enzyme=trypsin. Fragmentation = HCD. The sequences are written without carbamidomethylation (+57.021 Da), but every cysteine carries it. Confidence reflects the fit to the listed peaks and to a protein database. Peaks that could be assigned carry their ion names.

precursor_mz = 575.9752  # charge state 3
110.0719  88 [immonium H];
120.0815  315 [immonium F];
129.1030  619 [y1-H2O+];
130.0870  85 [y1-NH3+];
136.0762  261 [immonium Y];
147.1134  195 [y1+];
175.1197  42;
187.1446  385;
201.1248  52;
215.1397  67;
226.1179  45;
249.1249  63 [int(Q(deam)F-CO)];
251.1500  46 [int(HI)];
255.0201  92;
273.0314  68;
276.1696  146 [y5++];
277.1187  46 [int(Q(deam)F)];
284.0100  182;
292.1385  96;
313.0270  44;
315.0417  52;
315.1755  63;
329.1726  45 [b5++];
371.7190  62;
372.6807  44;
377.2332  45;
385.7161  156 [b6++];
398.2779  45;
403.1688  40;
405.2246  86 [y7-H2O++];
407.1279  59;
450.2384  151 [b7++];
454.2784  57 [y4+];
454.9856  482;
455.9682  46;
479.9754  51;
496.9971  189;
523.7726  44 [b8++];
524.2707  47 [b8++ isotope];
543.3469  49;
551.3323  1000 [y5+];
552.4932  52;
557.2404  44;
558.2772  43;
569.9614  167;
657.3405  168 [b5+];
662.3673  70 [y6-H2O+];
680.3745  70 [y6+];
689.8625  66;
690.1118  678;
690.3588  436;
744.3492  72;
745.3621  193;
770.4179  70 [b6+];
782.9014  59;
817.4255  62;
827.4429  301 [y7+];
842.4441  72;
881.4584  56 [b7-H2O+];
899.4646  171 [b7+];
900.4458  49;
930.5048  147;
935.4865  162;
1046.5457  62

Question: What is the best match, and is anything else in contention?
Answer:
1) KYHEVLQ(deam)FEPGHIK (firm, 99%)

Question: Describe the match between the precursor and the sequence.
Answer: A theoretical m/z of 575.9701 puts the error at +8.8 ppm.

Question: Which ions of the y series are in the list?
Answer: y1, y4, y5, y6 and y7.

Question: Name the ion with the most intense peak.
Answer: The ion at m/z 551.3323 is y5+, corresponding to the last 5 residues (PGHIK), charge 1+.

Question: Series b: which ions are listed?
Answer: b5, b6, b7 and b8.